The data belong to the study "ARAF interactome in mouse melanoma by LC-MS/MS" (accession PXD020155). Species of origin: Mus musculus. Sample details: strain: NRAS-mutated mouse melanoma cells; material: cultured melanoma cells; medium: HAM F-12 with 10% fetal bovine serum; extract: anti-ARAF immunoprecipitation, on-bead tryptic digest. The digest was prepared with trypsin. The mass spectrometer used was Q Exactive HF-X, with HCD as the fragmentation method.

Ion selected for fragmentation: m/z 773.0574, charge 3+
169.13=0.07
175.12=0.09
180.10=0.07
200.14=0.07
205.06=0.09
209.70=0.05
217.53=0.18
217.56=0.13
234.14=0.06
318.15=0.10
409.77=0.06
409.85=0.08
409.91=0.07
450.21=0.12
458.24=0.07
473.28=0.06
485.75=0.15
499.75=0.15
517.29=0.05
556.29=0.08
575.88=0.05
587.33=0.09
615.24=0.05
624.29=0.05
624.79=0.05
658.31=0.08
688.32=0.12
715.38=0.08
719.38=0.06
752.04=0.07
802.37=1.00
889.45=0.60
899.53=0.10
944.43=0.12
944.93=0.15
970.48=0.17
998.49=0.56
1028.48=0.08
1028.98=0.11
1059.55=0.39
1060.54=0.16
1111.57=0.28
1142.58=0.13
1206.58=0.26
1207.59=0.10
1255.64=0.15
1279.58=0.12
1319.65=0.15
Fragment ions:
* 802.37 = b7
* 889.45 = y8
* 998.49 = b9
* 1059.55 = y10
* 1111.57 = b10
* 1206.58 = y11
* 499.75 = b9++
* 450.21 = b8++
* 688.32 = b6
* 318.15 = IM(+15.99)G internal
* 205.06 = M(+15.99)G internal
* 587.33 = y5
* 175.12 = y1
* 556.29 = b10++
* 715.38 = y6
* 658.31 = b12++
* 458.24 = b4
* 473.28 = y4
What it could be:
1. (+42.01)-STARTENPVIM(+15.99)GLSSQNGQLR (0.99)
Calculated mass: 2316.1492 Da
Share of listed intensity explained: 59%
Backbone bonds with an ion: 13 of 20
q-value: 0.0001
Protein: Probable ATP-dependent RNA helicase DDX6 (Ddx6, P54823)
Taxon: Mus musculus
Measured neutral mass: 2316.150 Da
Residues the ladder does not order: S1-R4, T5-E6, G18-L20